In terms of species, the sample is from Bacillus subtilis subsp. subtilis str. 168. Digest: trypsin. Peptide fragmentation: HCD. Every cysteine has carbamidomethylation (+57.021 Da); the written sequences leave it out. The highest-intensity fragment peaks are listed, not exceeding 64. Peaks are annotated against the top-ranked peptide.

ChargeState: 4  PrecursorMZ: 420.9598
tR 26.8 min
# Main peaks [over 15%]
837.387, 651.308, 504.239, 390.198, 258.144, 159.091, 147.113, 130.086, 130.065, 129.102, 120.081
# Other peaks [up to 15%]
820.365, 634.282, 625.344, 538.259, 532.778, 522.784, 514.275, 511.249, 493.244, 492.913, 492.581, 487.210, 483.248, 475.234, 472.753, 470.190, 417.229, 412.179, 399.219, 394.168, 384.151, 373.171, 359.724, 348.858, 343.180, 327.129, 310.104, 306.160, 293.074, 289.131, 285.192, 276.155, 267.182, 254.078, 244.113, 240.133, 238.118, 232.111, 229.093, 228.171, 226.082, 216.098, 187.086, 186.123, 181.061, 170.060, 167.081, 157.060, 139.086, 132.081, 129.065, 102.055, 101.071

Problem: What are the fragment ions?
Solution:
imm. Q: 101.071
imm. E: 102.055
imm. F: 120.081
y1-18: 129.102
y1-17: 130.086
y1: 147.113
imm. W: 159.091
int GK: 186.123
int KV: 228.171
int NN: 229.093
y4-17(2+): 244.113
y2-18: 258.144
y2: 276.155
int GKV: 285.192
y3-17: 373.171
y3: 390.198
y10(3+): 417.229
y7(2+): 483.248
y4-17: 487.210
y4: 504.239
y8(2+): 532.778
y5-17: 634.282
y5: 651.308
y6-17: 820.365
y6: 837.387

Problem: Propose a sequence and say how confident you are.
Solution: [Acetyl]-M[Oxidation]QNGKVKWFNNEK
Posterior probability: 99%

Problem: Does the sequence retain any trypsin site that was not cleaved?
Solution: Missed after K5 and K7; count 2.

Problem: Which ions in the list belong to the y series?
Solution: y1, y2, y3, y4, y5, y6, y7, y8 and y10.